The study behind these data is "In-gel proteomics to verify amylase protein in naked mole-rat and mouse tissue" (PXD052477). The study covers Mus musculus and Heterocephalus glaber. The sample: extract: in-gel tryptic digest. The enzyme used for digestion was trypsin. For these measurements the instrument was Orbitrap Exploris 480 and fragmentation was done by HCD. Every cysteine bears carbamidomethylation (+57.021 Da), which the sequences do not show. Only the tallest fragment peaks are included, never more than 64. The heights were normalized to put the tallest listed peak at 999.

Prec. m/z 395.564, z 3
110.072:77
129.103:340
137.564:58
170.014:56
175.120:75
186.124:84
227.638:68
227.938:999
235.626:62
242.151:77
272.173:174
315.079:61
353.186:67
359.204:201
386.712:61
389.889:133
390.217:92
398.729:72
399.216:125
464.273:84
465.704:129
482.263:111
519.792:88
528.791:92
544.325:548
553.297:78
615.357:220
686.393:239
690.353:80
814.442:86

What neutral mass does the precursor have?
1183.670 Da. Working: subtract the proton mass 1.00728 from the m/z, then multiply by 3.

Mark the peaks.
175.120 -> y1 +R; 272.173 -> y2 +P; 359.204 -> y3 +S; 544.325 -> y5 +GK; 615.357 -> y6 +A; 686.393 -> y7 +A; 814.442 -> y8 +Q; 464.273 -> y9(2+) +L; 528.791 -> y10(2+) +E; 398.729 -> y8-H2O(2+); 399.216 -> y8-NH3(2+); 519.792 -> y10-H2O(2+); 482.263 -> b4-NH3; 553.297 -> b5-NH3; 389.889 -> prec-NH3(3+); 186.124 -> internal-GK; 242.151 -> internal-LQ

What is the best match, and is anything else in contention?
KELQAAGKSPR
Match probability: 99%

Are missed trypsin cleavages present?
2: after K1 and K8.

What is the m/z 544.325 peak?
The ion y5 accounts for m/z 544.325: the last 5 residues (GKSPR), charge 1+.

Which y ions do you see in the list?
y1, y2, y3, y5, y6, y7, y8, y9 and y10.